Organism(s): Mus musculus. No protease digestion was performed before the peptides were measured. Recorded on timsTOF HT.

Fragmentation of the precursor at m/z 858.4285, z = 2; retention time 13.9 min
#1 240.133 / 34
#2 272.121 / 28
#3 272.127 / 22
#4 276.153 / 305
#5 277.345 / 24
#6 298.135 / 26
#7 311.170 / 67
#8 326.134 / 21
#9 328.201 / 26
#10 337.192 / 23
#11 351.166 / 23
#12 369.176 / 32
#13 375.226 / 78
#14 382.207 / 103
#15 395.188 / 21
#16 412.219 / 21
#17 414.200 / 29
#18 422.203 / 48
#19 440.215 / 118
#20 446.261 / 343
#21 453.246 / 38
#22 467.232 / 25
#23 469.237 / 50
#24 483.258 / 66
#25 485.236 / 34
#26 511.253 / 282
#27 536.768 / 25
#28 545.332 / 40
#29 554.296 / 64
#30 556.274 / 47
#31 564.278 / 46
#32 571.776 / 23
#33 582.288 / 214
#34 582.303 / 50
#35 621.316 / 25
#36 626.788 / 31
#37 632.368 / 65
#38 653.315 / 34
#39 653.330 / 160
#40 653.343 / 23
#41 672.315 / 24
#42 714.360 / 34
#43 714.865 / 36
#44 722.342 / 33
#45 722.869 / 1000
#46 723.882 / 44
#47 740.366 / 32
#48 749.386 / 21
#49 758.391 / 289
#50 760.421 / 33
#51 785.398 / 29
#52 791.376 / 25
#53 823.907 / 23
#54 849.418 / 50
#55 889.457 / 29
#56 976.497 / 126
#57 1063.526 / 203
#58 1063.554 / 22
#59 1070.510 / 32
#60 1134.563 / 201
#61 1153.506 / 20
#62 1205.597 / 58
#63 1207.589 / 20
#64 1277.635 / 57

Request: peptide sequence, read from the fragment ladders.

At charge 2+, a precursor m/z of 858.4285 gives a neutral mass of 1714.842 Da.

The y-ion series, read from the C-terminus, with a start of 19.018 (water plus a proton):
y2 276.153: +257.135 = a gap consistent with A + W, or E + K, or R + T
y3 375.226: +99.073 = V
y4 446.261: +71.035 = A
y5 545.332: +99.071 = V
y6 632.368: +87.036 = S
y7 760.421: +128.053 = Q
y8 889.457: +129.036 = E
y9 976.497: +87.040 = S
y10 1063.526: +87.029 = S
y11 1134.563: +71.037 = A
y12 1205.597: +71.034 = A
Interval from the last y ion to the full peptide (MH+): 510.25 = unidentified residues

Here is the b series, read from the N-terminus and starting from a proton (1.007):
b 272.121: +271.114 = a gap consistent with D + R
b 369.176: +97.055 = P
b 440.215: +71.039 = A
b 511.253: +71.038 = A
b 582.288: +71.035 = A
b 653.330: +71.042 = A
b 740.366: +87.036 = S

So far the sequence reads <271.114>PAAAASSEQSVAV<257.135>, with masses in place of the unread parts.

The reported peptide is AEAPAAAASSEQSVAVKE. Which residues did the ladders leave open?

- AEA: calculated 271.117, observed 271.114
- KE: calculated 257.138, observed 257.135
Peptide mass: 1714.837 Da (calculated).

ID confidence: 99%
Annotation: 240.133 -> int APA | 272.121 -> b(3) | 276.153 -> y(2) | 311.170 -> int APAA | 351.166 -> b(4)-H2O | 369.176 -> b(4) | 375.226 -> y(3) | 382.207 -> int PAAAA | 412.219 -> a(5) | 422.203 -> b(5)-H2O | 440.215 -> b(5) | 446.261 -> y(4) | 483.258 -> a(6) | 511.253 -> b(6) | 545.332 -> y(5) | 554.296 -> a(7) | 564.278 -> b(7)-H2O | 582.288 -> b(7) | 632.368 -> y(6) | 653.330 -> b(8) | 714.360 -> y(15)-NH3(2+) | 714.865 -> y(15)-NH3(2+) 13C | 722.342 -> b(9)-H2O | 722.869 -> y(15)(2+) | 740.366 -> b(9) | 749.386 -> y(16)-H2O(2+) | 758.391 -> y(16)(2+) | 760.421 -> y(7) | 849.418 -> parent-H2O(2+) | 889.457 -> y(8) | 976.497 -> y(9) | 1063.526 -> y(10) | 1134.563 -> y(11) | 1153.506 -> b(13)-H2O | 1205.597 -> y(12)